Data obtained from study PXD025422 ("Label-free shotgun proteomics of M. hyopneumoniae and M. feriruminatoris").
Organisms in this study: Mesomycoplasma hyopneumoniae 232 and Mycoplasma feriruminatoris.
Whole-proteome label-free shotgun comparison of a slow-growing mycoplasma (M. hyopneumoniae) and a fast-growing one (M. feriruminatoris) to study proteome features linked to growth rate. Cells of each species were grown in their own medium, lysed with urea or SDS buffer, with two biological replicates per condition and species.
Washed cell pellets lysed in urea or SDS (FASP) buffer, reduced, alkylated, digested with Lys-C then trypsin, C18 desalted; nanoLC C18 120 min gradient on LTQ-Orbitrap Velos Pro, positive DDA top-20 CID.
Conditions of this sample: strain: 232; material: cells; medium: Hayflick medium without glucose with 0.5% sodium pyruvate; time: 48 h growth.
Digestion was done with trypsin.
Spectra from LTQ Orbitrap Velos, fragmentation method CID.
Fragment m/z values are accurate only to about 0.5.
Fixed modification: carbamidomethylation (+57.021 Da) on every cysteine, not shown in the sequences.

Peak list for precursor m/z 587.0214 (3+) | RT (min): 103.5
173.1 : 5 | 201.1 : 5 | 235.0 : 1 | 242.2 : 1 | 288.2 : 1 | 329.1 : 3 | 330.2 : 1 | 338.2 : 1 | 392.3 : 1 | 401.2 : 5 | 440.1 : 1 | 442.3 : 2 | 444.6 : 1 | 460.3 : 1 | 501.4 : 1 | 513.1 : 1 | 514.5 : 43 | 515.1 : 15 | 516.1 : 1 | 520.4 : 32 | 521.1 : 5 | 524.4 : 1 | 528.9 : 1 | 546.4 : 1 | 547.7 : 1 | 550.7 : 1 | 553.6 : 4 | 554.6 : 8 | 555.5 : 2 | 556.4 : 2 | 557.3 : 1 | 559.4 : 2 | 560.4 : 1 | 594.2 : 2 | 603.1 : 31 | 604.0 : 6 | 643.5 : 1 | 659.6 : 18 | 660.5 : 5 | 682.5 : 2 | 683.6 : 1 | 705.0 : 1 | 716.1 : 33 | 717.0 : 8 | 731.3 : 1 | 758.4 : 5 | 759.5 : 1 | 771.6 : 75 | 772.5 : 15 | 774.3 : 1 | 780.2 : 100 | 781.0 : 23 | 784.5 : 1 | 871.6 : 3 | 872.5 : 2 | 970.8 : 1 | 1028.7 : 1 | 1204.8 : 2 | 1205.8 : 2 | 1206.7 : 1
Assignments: a2 173.1, b2 201.1, b3 329.1, y3 401.2, b4 442.3, y4 514.5, y13³⁺ 520.4, y14³⁺ 553.6, y9²⁺ 554.6, y10²⁺ 603.1, y11²⁺ 659.6, y12²⁺ 716.1, y6 758.4, y6 13C 759.5, y13²⁺ 780.2, y7 871.6, y7 13C 872.5
First choice: TVQIIPHVIDEIILR (prob. 99%)
PTMs: none; Molecular formula: C81H139N21O22; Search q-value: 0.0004; Source protein: CTP synthase (glutamine hydrolyzing) (pyrG, Q601V1); Position in protein: 111-125; Taxon: Mesomycoplasma hyopneumoniae; Precursor neutral mass: 1758.042 Da; Order not fixed by the main ion series: H7-V8, D10-E11, I13-R15